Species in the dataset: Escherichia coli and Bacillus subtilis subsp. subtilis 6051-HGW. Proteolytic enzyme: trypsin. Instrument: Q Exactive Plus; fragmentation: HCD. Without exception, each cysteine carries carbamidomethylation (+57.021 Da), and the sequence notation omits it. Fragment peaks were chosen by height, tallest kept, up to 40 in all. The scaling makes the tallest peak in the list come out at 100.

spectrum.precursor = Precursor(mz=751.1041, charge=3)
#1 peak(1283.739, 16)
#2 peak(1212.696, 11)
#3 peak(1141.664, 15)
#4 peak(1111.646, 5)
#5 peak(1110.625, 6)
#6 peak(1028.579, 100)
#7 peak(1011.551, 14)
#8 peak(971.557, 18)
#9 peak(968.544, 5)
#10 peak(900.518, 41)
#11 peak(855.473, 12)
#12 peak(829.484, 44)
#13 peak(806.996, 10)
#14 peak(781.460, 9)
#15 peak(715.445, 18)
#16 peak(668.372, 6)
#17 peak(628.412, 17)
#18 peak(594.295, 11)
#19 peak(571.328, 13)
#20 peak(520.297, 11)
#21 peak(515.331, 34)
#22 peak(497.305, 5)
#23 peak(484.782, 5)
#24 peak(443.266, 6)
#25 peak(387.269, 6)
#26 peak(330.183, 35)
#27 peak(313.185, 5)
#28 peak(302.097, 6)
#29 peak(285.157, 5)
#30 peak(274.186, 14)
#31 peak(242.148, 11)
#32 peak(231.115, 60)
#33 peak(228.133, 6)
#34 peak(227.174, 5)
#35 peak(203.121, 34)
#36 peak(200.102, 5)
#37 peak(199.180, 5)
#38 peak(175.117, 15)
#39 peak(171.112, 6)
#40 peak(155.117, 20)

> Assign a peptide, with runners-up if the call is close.
VMVIGAGVAGLAAIGAANSLGAIVR
Confidence: confident, 99%

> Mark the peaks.
1028.579 y11 | 231.115 b2 | 829.484 y8 | 900.518 y9 | 330.183 b3 | 203.121 a2 | 515.331 y5 | 715.445 y7 | 971.557 y10 | 628.412 y6 | 1283.739 y14 | 1141.664 y12 | 175.117 y1 | 1011.551 y11-NH3 | 274.186 y2 | 571.328 b6 | 855.473 b10 | 1212.696 y13 | 242.148 internal IGA | 387.269 y3 | 1110.625 b13 | 228.133 internal AGV | 443.266 b4 | 171.112 internal IG | 313.185 internal AGLA | 968.544 b11 | 200.102 internal GAA